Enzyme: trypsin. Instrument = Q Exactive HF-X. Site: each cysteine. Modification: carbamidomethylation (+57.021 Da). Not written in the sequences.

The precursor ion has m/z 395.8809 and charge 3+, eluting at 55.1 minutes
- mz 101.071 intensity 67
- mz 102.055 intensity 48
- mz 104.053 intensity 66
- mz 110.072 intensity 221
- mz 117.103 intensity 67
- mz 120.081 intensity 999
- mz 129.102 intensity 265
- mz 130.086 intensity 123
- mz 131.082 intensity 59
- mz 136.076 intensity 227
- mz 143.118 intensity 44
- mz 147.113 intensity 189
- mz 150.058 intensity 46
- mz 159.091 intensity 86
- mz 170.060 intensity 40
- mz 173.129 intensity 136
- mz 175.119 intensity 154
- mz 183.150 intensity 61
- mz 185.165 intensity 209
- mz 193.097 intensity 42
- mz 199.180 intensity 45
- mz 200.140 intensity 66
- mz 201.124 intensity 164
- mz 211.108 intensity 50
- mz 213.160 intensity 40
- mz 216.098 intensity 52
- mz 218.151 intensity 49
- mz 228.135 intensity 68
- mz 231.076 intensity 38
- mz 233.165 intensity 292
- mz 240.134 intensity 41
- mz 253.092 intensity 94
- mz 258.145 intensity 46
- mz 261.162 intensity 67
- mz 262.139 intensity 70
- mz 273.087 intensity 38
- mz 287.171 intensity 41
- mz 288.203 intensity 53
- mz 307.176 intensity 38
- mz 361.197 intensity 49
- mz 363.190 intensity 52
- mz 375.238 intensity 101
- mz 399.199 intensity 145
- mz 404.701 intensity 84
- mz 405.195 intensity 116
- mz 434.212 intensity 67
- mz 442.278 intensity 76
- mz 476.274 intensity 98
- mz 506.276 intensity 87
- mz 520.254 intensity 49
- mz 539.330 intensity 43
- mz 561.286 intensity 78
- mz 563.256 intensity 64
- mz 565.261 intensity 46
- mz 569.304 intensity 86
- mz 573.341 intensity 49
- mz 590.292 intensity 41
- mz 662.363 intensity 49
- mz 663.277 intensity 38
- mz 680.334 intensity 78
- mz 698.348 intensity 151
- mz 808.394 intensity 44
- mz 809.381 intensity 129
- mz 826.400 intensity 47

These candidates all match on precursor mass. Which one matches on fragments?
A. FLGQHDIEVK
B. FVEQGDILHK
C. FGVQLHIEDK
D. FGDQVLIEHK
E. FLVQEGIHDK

Answer: E
The number of matched b and y ions is 3 for A, 2 for B, 3 for C, 2 for D and 7 for E.

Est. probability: 99%
Fragment assignments:
F immonium: 120.08
a2: 233.17
y1-H2O: 129.10
H immonium: 110.07
int. LV-CO: 185.17
y1: 147.11
y6: 698.35
y3: 399.20
y7-NH3: 809.38
y1-NH3: 130.09
y7-NH3²⁺: 405.20
int. HD: 253.09
y5: 569.30
y7-H2O²⁺: 404.70
y6-H2O: 680.33
y2: 262.14
int. VQ: 228.14
Q immonium: 101.07
b2: 261.16
int. VQ-CO: 200.14
E immonium: 102.06
y7: 826.40
y7-H2O: 808.39
int. LV: 213.16